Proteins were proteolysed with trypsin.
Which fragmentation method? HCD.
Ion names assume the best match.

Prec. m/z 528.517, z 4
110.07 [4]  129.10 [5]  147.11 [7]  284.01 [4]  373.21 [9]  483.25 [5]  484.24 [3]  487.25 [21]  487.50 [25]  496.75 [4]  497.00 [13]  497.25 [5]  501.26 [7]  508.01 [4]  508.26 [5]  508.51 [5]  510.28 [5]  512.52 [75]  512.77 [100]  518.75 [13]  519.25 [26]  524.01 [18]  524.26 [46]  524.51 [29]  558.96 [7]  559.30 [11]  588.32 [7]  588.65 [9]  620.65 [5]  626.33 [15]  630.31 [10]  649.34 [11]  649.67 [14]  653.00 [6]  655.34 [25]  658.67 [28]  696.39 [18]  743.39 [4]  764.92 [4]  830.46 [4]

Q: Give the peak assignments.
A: imm(H) at 110.07, y1-H2O at 129.10, y1 at 147.11, y3 at 373.21, y4-H2O at 483.25, y4-NH3 at 484.24, y4 at 501.26, y13+++ at 510.28, prec-CH4SO++++ at 512.52, prec-CH4SO++++ M+1 at 512.77, prec-H2O++++ at 524.01, prec-NH3++++ at 524.26, prec-NH3++++ M+1 at 524.51, y14+++ at 559.30, y15+++ at 588.32, y15+++ M+1 at 588.65, y16+++ at 626.33, y5 at 630.31, y17+++ at 655.34, y12++ at 696.39, y6 at 743.39, y13++ at 764.92

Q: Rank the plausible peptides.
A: M[+15.9949]SNSFHGIRPPQLEQPEK
Confidence in the match: confident, 99%

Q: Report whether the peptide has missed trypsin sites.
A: Zero missed sites.

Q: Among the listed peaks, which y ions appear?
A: y1, y3, y4, y5, y6, y12, y13, y14, y15, y16 and y17.

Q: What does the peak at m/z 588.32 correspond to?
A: m/z 588.32 is assigned as y15+++, that is, the last 15 residues (SFHGIRPPQLEQPEK), charge 3+.

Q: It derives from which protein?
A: Rho-related BTB domain-containing protein 3 (RHOBTB3, O94955), residues 212 to 229.